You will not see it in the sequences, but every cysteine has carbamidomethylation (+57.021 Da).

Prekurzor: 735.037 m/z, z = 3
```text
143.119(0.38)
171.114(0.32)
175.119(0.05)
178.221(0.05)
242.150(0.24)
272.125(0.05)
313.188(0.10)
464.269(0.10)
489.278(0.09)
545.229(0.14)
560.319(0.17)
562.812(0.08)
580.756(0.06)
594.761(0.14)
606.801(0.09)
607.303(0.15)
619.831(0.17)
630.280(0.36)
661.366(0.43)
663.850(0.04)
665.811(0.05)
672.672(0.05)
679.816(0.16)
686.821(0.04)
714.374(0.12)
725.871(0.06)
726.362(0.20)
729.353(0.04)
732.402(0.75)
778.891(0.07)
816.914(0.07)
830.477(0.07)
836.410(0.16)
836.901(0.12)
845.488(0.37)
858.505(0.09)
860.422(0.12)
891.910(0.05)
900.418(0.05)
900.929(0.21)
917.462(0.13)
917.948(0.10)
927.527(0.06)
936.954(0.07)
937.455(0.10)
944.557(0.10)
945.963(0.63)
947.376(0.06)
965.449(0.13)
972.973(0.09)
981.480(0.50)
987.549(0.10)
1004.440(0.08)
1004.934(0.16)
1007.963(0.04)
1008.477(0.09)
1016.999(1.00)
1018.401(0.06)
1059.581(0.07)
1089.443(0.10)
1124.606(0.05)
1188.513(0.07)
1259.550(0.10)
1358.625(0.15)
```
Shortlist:
#1 AVAAGNSCRQEDVIATANLSR [99%]
Calculated monoisotopic mass: 2202.0811 Da; Intensity explained: 66%; Backbone bonds with an ion: 13 of 20; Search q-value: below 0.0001; Precursor neutral mass: 2202.089 Da
Annotation: 143.119 [a2], 171.114 [b2], 175.119 [y1], 242.150 [b3], 313.188 [b4], 464.269 [y9-NH3++], 489.278 [y4], 560.319 [y5], 630.280 [b12++], 661.366 [y6], 679.816 [b13++], 732.402 [y7], 816.914 [y14++], 845.488 [y8], 860.422 [y15++], 927.527 [y9-NH3], 936.954 [y17-H2O++], 937.455 [y17-NH3++], 944.557 [y9], 945.963 [y17++], 972.973 [y18-NH3++], 981.480 [y18++], 1008.477 [y19-NH3++], 1016.999 [y19++], 1059.581 [y10], 1259.550 [b12], 1358.625 [b13]

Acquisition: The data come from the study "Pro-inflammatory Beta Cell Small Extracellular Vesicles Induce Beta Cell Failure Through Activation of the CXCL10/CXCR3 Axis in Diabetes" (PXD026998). The sample is from Mus musculus. The sample: strain: MIN6; material: small extracellular vesicles from beta cells; treatment: pro-inflammatory cytokines. Protein cleavage by trypsin. Precursors were fragmented using HCD; instrument: Orbitrap Fusion Lumos.